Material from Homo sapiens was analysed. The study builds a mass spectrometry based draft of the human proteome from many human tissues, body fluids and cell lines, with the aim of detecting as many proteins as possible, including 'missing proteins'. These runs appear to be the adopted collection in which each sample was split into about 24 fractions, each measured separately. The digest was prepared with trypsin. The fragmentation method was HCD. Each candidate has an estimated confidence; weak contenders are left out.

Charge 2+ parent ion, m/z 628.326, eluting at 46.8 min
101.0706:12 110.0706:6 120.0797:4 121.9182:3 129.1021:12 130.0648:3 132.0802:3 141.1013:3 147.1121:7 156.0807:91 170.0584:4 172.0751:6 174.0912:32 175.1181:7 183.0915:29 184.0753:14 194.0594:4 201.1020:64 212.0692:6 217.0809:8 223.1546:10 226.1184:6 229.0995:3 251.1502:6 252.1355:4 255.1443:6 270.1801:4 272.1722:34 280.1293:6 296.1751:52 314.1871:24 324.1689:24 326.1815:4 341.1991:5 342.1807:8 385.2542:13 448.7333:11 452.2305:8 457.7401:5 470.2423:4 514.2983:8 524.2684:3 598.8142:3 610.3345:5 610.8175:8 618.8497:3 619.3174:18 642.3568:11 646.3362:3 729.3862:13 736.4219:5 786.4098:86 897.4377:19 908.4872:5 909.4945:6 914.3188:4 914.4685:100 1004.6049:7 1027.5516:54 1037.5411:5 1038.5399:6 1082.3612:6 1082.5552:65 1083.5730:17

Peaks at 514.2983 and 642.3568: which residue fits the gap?
They sit 128.0585 apart, and that matches glutamine (Q) (residue mass 128.0586).

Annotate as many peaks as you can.
175.12 (y1), 272.17 (y2), 385.25 (y3), 514.30 (y4), 642.36 (y5), 729.39 (y6), 786.41 (y7), 914.47 (y8), 457.74 (y8²⁺), 1027.55 (y9), 229.10 (b1), 342.18 (b2), 470.24 (b3), 255.14 (y2-NH3), 897.44 (y8-NH3), 448.73 (y8-H2O²⁺), 324.17 (b2-H2O), 452.23 (b3-H2O), 201.10 (a1), 314.19 (a2), 619.32 (precursor-H2O²⁺), 101.07 (Imm-Q)

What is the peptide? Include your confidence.
[Acetyl]-WLQGSQELPR
How sure: 0.99

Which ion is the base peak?
m/z 914.4685 = y8; the last 8 residues (QGSQELPR), charge 1+.